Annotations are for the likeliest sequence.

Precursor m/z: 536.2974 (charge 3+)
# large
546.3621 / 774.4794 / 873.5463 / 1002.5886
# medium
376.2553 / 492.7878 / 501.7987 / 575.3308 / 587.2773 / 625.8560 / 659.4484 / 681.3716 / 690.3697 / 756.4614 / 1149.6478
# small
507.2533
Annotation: 376.2553 (y3), 546.3621 (y5), 659.4484 (y6), 774.4794 (y7), 873.5463 (y8), 1002.5886 (y9), 501.7987 (y9++), 1149.6478 (y10), 575.3308 (y10++), 625.8560 (y11++), 690.3697 (y12++), 756.4614 (y7-H2O), 492.7878 (y9-H2O++), 681.3716 (y12-H2O++), 587.2773 (b5-H2O)
Assignment: NLETFEVDLGITKK (0.99)
Molecular formula: C72H119N17O24
Theoretical neutral mass: 1605.8614 Da
Cleavages seen: 9 of 13
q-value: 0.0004
Order not fixed by the main ion series: N1-L2, G10-I11, T12-K14

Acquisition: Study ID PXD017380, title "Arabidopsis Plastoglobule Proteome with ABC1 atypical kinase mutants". Taxonomy: Arabidopsis thaliana. Digestion enzyme: trypsin. Tandem mass spectra were obtained on Q Exactive.